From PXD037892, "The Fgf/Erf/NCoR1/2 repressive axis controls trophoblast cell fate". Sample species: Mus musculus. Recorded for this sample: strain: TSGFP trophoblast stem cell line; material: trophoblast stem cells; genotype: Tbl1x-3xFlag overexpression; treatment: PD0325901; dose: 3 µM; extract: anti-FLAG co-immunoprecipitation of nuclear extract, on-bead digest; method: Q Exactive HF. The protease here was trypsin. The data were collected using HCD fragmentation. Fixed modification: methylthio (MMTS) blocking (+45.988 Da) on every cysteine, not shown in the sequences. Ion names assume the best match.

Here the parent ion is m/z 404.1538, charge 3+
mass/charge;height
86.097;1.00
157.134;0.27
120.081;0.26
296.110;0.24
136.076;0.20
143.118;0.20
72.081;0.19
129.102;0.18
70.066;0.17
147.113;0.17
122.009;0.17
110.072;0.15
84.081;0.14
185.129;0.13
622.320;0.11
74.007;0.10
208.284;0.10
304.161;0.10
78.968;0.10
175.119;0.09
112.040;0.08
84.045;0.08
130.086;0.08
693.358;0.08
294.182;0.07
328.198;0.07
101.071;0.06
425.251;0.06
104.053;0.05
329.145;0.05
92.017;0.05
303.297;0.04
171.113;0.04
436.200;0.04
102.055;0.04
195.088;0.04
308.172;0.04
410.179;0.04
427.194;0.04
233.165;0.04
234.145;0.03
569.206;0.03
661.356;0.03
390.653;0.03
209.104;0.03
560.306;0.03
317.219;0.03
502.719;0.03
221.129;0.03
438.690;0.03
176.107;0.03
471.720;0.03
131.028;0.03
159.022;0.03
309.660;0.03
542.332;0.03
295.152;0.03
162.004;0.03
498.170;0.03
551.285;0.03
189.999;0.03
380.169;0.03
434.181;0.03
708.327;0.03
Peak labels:
| m/z | ion |
|---|---|
| 84.081 | immonium K-NH3 |
| 86.097 | immonium L/I |
| 110.072 | immonium H |
| 122.009 | a1 |
| 129.102 | y1-H2O |
| 130.086 | y1-NH3 |
| 147.113 | y1 |
| 296.110 | y2 |
| 308.172 | int GHI |
| 410.179 | y7^2 |
| 438.690 | y8^2 |
| 498.170 | y4 |
| 502.719 | y10^2 |
| 569.206 | y5 |
Ranked matches:
  CGGAGHIASDCK | 99%
Molecular formula: C45H75N15O16S4
Calculated monoisotopic mass: 1209.4399 Da
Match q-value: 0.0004
Protein match: Splicing factor 1 (Sf1, Q64213)
Protein positions: 282-293
Species: Mus musculus
Further peaks fit a co-eluting peptide: KAQPLEGPAGLK/3 at m/z 403.57, with y3 317.219, b3 328.198, b4 425.251, y6 542.332